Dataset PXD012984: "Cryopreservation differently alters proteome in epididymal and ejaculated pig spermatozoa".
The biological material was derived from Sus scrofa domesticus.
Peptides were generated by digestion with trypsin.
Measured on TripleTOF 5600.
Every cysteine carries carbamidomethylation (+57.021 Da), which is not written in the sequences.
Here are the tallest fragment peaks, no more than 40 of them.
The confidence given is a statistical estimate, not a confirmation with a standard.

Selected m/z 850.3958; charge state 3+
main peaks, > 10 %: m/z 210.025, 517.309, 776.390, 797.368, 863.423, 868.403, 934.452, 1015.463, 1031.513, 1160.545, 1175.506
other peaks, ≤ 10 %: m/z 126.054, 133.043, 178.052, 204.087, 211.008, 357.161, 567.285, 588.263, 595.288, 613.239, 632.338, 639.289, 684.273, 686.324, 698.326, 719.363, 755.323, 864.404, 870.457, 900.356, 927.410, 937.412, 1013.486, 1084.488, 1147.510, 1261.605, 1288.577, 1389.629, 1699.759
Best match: LASGEHMAAFCLTEPASGSDAASIR - firm, 99%
Modified residues: only the fixed ones; Chemical formula: C106H169N31O38S2; Calculated mass: 2548.1686 Da; Mass error: -1.2 ppm; Stretches of unproven order: L1-H6, M7-A8, A21-R25
Peaks accounted for: Imm-C(cam) at 133.043, y5+ at 517.309, a6+ at 567.285, b11++ at 588.263, b6+ at 595.288, y6+ at 632.338, b13-H2O++ at 686.324, y7+ at 719.363, y8+ at 776.390, b8+ at 797.368, y9+ at 863.423, b9+ at 868.403, y10+ at 934.452, y11-H2O+ at 1013.486, b10+ at 1015.463, y11+ at 1031.513, a11+ at 1147.510, y12+ at 1160.545, b11+ at 1175.506, y13+ at 1261.605, b12+ at 1288.577, b13+ at 1389.629